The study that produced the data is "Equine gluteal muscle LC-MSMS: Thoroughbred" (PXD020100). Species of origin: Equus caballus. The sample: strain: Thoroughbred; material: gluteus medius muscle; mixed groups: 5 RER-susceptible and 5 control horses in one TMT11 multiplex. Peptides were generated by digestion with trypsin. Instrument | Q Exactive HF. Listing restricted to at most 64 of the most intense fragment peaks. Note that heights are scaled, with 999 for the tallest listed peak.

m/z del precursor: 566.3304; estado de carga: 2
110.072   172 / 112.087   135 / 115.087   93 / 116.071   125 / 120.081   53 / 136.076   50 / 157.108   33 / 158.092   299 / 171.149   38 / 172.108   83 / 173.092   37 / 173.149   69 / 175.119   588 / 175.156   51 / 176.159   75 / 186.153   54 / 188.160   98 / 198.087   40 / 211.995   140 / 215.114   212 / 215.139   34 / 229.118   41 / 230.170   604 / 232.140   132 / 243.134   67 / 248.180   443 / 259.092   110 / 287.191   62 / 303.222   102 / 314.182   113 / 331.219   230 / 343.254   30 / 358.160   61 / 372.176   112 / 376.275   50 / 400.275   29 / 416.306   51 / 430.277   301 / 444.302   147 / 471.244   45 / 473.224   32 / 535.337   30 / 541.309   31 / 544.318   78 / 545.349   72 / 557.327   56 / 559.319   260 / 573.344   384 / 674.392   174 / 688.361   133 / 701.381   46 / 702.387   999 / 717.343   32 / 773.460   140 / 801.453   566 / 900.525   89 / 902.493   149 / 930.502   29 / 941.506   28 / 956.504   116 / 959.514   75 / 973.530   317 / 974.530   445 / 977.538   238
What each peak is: 175.119 = y1, 232.140 = y2, 430.277 = y4, 559.319 = y5, 688.361 = y6, 331.219 = b1, 444.302 = b2, 573.344 = b3, 702.387 = b4, 801.453 = b5, 900.525 = b6, 157.108 = y1-H2O, 158.092 = y1-NH3, 215.114 = y2-NH3, 314.182 = y3-NH3, 541.309 = y5-H2O, 303.222 = a1, 416.306 = a2, 545.349 = a3, 674.392 = a4, 773.460 = a5, 557.327 = precursor-H2O^2, 215.139 = internal IE-CO, 229.118 = internal EV, 243.134 = internal IE, 259.092 = internal EE, 358.160 = internal EEV, 372.176 = internal IEE, 471.244 = internal IEEV, 112.087 = imm. R-NH3, 230.170 = whole tag
Peptide call: [TMT6plex]-TIEEVVGR (confidence 99%)
Matched intensity: 65% | Bond coverage: 7 of 7 | Observed mass: 1130.646 Da | Stretches of unproven order: none